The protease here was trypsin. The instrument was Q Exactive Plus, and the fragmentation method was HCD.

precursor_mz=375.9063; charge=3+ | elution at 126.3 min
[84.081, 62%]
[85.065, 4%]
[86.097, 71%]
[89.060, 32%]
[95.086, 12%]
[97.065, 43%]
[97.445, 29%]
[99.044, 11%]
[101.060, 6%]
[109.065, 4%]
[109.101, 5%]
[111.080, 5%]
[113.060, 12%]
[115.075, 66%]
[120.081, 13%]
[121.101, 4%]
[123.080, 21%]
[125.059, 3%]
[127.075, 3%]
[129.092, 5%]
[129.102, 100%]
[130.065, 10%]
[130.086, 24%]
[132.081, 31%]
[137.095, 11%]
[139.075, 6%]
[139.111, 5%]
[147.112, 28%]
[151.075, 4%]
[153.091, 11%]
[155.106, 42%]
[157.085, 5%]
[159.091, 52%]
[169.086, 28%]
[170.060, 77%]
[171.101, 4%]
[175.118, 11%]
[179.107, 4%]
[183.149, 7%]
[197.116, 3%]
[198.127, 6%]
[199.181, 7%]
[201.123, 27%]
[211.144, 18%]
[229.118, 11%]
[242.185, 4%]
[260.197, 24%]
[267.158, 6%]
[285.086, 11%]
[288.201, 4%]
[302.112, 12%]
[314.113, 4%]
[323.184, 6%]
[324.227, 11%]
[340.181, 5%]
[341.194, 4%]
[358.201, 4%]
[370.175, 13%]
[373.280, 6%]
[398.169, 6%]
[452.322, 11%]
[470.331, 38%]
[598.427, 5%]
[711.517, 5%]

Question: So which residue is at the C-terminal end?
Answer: Lysine, K.

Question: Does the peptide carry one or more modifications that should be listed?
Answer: None to report.

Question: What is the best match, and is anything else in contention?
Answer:
1. WDLIKPLLK (confidence 99%)

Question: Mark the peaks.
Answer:
m/z 129.102: y1-H2O
m/z 86.097: immonium L/I
m/z 84.081: immonium K-NH3
m/z 159.091: immonium W
m/z 470.331: y4
m/z 147.112: y1
m/z 130.086: y1-NH3
m/z 260.197: y2
m/z 302.112: b2
m/z 324.227: internal PLL
m/z 452.322: y4-H2O
m/z 373.280: y3
m/z 711.517: y6
m/z 598.427: y5
m/z 242.185: y2-H2O

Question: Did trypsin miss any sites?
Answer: None were missed.

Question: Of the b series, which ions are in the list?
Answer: b2.

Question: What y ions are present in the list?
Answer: y1, y2, y3, y4, y5 and y6.

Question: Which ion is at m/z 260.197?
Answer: Ion y2 is the peak at m/z 260.197: the last 2 residues (LK), charge 1+.